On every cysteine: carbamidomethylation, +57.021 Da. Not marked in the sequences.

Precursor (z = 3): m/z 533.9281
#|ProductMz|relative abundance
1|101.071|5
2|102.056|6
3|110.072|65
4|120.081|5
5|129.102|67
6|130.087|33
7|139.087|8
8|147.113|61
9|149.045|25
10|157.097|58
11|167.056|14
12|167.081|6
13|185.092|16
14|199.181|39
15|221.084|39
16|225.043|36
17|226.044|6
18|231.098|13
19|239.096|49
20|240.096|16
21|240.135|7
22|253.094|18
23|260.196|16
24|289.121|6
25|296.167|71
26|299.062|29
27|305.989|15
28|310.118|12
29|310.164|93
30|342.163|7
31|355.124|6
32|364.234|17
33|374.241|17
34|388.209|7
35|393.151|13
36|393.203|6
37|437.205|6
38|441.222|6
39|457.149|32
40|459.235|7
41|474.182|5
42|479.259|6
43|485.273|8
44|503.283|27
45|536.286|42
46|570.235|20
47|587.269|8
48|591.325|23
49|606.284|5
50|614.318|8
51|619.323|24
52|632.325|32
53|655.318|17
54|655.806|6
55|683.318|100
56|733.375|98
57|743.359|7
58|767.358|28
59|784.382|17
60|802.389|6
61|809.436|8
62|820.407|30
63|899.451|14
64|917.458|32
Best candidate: LLHDGM(+15.99)PSTEENLK [99%]
PTMs: oxidation on M6 | Calculated mass: 1598.7610 Da | Mass error: +0.9 ppm | Explained intensity: 61% | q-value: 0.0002 | Source protein: Rubrerythrin (rbr, Q18A24) | Location: 62-75 | Measured neutral mass: 1598.762 Da
Annotated peaks: {"147.113": "y1", "260.196": "y2", "374.241": "y3", "503.283": "y4", "632.325": "y5", "733.375": "y6", "820.407": "y7", "917.458": "y8", "459.235": "y8++", "364.234": "b3", "479.259": "b4", "240.135": "b4++", "536.286": "b5", "683.318": "b6", "342.163": "b6++", "129.102": "y1-H2O", "130.087": "y1-NH3", "485.273": "y4-H2O", "614.318": "y5-H2O", "802.389": "y7-H2O", "899.451": "y8-H2O", "619.323": "b6-CH4SO", "199.181": "a2", "157.097": "int. PS-CO", "167.081": "int. PS-H2O", "185.092": "int. PS", "231.098": "int. TE", "253.094": "int. HD", "310.118": "int. HDG", "457.149": "int. HDGM(+15.99)", "474.182": "int. TEEN", "102.056": "immonium E", "110.072": "immonium H"}

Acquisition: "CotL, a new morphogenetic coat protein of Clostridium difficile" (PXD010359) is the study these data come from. The origin of the sample is Clostridioides difficile 630. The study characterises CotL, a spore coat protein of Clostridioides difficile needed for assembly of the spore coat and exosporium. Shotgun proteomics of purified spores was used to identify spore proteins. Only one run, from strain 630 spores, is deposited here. Spore protein pellets in 8 M urea/100 mM NH4HCO3, sonicated, reduced (TCEP), alkylated (iodoacetamide), digested with Lys-C then trypsin, C18 desalted; nLC-1000 coupled to Q Exactive HF, DDA. Sample details: strain: 630; material: spores; extract: total spore proteins, urea 8 M. enzyme=trypsin. Instrument = Q Exactive HF; fragmentation = HCD.